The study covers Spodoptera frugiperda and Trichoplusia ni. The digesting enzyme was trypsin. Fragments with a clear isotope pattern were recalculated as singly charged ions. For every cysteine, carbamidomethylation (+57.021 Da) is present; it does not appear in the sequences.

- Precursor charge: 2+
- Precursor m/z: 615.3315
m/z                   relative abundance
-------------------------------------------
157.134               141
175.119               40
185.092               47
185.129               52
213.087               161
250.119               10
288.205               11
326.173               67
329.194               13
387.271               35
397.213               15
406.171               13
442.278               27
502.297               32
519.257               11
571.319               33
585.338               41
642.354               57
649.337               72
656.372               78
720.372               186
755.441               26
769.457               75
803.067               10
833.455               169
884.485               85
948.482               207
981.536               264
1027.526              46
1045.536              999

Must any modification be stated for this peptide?
Yes. To report: oxidation on M7.

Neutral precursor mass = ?
1228.648 Da [(m/z − 1.00728) × 2].

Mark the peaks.
157.134 -> a2, 175.119 -> y1, 185.092 -> internal-PD-CO, 185.129 -> b2, 213.087 -> internal-PD, 288.205 -> y2, 326.173 -> internal-LPD, 387.271 -> y3, 397.213 -> b4, 502.297 -> y4, 585.338 -> y5-CH4SO, 649.337 -> y5, 656.372 -> y6-CH4SO, 720.372 -> y6, 769.457 -> y7-CH4SO, 833.455 -> y7, 884.485 -> y8-CH4SO, 948.482 -> y8, 981.536 -> y9-CH4SO, 1027.526 -> y9-H2O, 1045.536 -> y9

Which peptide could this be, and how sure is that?
  ALPDLAM(+15.99)DVLR (near certain, 99%)

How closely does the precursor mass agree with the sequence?
We calculate m/z 615.3316, so the error is -0.1 ppm.

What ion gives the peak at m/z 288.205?
m/z 288.205, ion y2, the last 2 residues (LR), charge 1+.